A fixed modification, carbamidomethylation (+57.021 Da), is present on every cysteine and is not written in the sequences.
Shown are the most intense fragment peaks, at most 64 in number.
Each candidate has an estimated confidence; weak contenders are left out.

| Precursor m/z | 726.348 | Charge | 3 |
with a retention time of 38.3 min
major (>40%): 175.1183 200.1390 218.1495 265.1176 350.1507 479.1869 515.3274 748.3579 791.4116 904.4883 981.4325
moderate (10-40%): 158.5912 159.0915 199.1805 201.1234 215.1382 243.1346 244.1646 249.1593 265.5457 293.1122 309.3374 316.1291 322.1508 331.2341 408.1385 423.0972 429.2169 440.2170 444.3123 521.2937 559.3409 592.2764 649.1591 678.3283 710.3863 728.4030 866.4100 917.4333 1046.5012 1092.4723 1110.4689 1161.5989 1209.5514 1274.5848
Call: AKYWELIYEDCM[+15.9949]DLIAK, near certain, 99%
Theoretical neutral mass: 2176.0221 Da
Bond coverage: 11 of 16
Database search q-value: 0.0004
Protein: Citrate synthase, mitochondrial (Cs, Q9CZU6)
Taxon: Mus musculus
Annotation: 159.0915 W immonium, 200.1390 b2+, 201.1234 y2-NH3+, 218.1495 y2+, 331.2341 y3+, 408.1385 int. YED, 423.0972 int. DCM[+15.9949], 444.3123 y4+, 559.3409 y5+, 592.2764 int. YWEL, 678.3283 b5+, 791.4116 b6+, 866.4100 y7+, 904.4883 b7+, 917.4333 y8-CH4SO+, 981.4325 y8+, 1092.4723 y9-H2O+, 1110.4689 y9+, 1209.5514 y10-CH4SO+

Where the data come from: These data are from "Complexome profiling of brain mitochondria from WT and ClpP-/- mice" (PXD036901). In terms of species, the sample is from Mus musculus. Conditions of this sample: run type: fraction series; material: brain mitochondria; genotype: Clpp knockout; extract: digitonin-solubilised mitochondrial complexes. The peptides come from proteins digested with trypsin. Data were collected with HCD fragmentation on Q Exactive.